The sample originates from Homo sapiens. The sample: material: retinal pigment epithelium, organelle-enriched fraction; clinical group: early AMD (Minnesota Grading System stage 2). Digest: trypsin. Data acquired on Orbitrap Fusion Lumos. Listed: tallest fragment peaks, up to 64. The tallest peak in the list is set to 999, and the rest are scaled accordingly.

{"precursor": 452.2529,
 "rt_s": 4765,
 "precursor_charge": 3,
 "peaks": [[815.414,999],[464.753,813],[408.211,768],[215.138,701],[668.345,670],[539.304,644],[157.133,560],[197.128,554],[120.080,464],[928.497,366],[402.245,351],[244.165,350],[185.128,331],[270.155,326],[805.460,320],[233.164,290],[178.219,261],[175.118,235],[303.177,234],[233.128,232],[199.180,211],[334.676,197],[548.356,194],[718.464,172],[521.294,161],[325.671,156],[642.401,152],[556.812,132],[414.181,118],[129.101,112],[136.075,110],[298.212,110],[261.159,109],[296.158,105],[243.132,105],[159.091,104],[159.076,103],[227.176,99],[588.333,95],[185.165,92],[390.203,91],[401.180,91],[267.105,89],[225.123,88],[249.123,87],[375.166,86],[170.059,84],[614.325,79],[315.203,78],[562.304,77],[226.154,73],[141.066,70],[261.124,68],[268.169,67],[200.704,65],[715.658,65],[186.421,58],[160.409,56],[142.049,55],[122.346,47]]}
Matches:
#1 ELALLFEHVQR 99%
Modifications: none
Elemental formula: C62H99N17O17
Explained intensity: 69%
Protein: Potassium voltage-gated channel subfamily KQT member 4 (KCNQ4, P56696)
Protein positions: 378-388
Organism: Homo sapiens
Neutral mass: 1353.737 Da
Residues the ladder does not order: E1-L2
Matched peaks: 175.118 is y1; 303.177 is y2; 402.245 is y3; 539.304 is y4; 270.155 is y4²⁺; 668.345 is y5; 334.676 is y5²⁺; 815.414 is y6; 408.211 is y6²⁺; 928.497 is y7; 464.753 is y7²⁺; 521.294 is y8²⁺; 556.812 is y9²⁺; 243.132 is b2; 325.671 is y5-H2O²⁺; 225.123 is b2-H2O; 296.158 is b3-H2O; 215.138 is a2; 157.133 is LA-CO internal; 185.128 is LA internal; 199.180 is LL-CO internal; 227.176 is LL internal; 233.164 is LF-CO internal; 261.159 is LF internal; 267.105 is EH internal; 298.212 is LAL internal; 390.203 is LFE internal; 120.080 is immonium F